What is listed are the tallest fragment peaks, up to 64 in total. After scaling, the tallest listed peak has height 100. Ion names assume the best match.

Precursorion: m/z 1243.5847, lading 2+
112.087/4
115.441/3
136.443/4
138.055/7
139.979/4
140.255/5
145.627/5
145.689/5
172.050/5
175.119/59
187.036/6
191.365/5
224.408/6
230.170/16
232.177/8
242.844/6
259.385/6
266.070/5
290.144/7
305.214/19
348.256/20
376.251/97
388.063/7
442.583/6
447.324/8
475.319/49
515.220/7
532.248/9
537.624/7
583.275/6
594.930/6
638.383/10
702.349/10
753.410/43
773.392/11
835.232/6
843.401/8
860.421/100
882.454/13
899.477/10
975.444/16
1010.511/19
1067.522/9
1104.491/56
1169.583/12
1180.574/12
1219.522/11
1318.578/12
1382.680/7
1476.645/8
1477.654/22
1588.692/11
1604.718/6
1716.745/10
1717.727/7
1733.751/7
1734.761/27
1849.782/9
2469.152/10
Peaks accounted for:
- 175.119: y1
- 290.144: y2
- 532.248: y4
- 702.349: y6
- 773.392: y7
- 860.421: y8
- 975.444: y9
- 1104.491: y10
- 1219.522: y11
- 1318.578: y12
- 1476.645: y14
- 1604.718: y15
- 1733.751: y16
- 376.251: b1
- 475.319: b2
- 638.383: b3
- 753.410: b4
- 882.454: b5
- 1010.511: b6
- 1067.522: b7
- 1382.680: b10
- 515.220: y4-NH3
- 843.401: y8-NH3
- 1716.745: y16-NH3
- 348.256: a1
- 447.324: a2
- 112.087: immonium R-NH3
- 305.214: cleaved tag
Proposed peptide: [TMTpro]-AVYDEQGTVDEDSAGLNQDR (firm, 99%)
Modified residues: a TMTpro tag on the N-terminus
Theoretical neutral mass: 2485.1529 Da
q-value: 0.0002
Source protein: DnaJ homolog subfamily C member 9 (Dnajc9, Q91WN1)
Residues the ladder does not order: G15-L16, N17-Q18

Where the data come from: Sample organism: Mus musculus. Sample conditions: strain: C57BL/6J; genotype: wild type; mixed in run: ages 6, 15, 24 and 30 months. Peptides were generated by digestion with trypsin. The instrument used was Orbitrap Fusion Lumos.